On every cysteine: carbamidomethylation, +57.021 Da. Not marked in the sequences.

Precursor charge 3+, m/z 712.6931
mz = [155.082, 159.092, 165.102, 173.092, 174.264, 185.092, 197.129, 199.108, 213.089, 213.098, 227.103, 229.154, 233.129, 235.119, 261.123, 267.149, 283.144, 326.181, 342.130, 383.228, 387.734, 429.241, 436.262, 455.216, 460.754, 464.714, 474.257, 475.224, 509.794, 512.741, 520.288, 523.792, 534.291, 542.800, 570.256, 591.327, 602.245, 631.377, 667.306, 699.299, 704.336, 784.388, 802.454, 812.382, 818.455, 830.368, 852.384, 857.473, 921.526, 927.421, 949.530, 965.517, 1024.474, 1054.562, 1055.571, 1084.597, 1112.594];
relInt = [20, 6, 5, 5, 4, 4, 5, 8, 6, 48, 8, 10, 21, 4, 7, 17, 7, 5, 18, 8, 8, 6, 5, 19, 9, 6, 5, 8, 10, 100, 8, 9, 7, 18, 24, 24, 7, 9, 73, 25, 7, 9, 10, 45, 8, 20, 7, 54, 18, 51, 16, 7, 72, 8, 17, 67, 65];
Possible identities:
  SPRKSVFFYPPYPDEIHG (confidence 99%)
Mods: none | Formula: C102H142N24O27 | Precursor mass error: +4.6 ppm | Explained intensity: 63% | Cleavages seen: 10 of 17 | Organism: Mus musculus | Order not fixed by the main ion series: S1-P2, R3-F7, D14-E15, H17-G18
Fragment annotation: y2 213.098 | y3 326.181 | y5 570.256 | y6 667.306 | y7 830.368 | y8 927.421 | y9 1024.474 | y9 2+ 512.741 | b2 185.092 | b7 802.454 | b8 949.530 | b9 1112.594 | a8 921.526 | a9 1084.597 | internal PD 213.089 | internal YP-CO 233.129 | internal YP 261.123 | internal PDE 342.130 | internal PDEI 455.216 | internal PYPDE 602.245 | internal PPYPDE 699.299

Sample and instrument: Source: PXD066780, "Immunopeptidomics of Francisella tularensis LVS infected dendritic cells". Measurement was carried out with no protease digestion. Measurements were performed with Q Exactive as the instrument.